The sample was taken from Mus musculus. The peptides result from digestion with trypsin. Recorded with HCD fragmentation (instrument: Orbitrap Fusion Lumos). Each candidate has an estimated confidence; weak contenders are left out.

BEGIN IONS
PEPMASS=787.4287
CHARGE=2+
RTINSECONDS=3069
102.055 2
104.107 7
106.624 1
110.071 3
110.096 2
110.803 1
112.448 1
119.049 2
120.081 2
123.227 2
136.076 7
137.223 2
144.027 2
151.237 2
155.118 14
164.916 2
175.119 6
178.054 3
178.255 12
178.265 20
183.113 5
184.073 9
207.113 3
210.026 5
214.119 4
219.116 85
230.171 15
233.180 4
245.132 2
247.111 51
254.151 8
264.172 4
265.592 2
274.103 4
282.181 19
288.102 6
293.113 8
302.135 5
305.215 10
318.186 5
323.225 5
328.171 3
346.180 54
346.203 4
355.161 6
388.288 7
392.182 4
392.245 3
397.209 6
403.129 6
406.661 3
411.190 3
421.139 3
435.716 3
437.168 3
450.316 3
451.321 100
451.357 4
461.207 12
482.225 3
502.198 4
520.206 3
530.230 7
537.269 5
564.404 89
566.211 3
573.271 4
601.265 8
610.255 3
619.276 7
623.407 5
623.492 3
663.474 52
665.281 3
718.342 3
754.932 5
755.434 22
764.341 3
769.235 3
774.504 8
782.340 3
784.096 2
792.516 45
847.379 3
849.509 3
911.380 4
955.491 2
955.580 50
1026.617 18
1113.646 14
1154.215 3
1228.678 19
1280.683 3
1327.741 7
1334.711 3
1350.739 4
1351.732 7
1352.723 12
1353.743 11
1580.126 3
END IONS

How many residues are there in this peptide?
Its length is 11 residues.

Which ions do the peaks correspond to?
451.32 [y1 +K[+304.2071]] | 564.40 [y2 +I] | 663.47 [y3 +V] | 792.52 [y4 +E] | 955.58 [y5 +Y] | 1026.62 [y6 +A] | 1113.65 [y7 +S] | 1228.68 [y8 +D] | 1327.74 [y9 +V] | 247.11 [b2 +M[+15.9949]V] | 346.18 [b3 +V] | 461.21 [b4 +D] | 619.28 [b6 +SA] | 782.34 [b7 +Y] | 911.38 [b8 +E] | 774.50 [y4-H2O] | 183.11 [b2-CH4SO] | 282.18 [b3-CH4SO] | 328.17 [b3-H2O] | 397.21 [b4-CH4SO] | 530.23 [b5-H2O] | 601.27 [b6-H2O] | 718.34 [b7-CH4SO] | 847.38 [b8-CH4SO] | 219.12 [a2] | 318.19 [a3] | 755.43 [prec-CH4SO(2+)] | 274.10 [internal-DSA] | 293.11 [internal-YE] | 302.14 [internal-VDS] | 392.18 [internal-YEV] | 437.17 [internal-DSAY] | 102.06 [immonium E] | 136.08 [immonium Y] | 305.22 [intact tag]

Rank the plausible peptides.
M[+15.9949]VVDSAYEVIK[+304.2071], very high, 99%

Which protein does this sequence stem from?
L-lactate dehydrogenase B chain (Ldhb, P16125), residues 234 to 244.

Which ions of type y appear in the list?
y1, y2, y3, y4, y5, y6, y7, y8 and y9.

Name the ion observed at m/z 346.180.
mz=346.180; ion=b3; description=the first 3 residues (MVV), charge 1+

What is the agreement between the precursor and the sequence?
Calculated m/z: 787.4270; error: +2.2 ppm.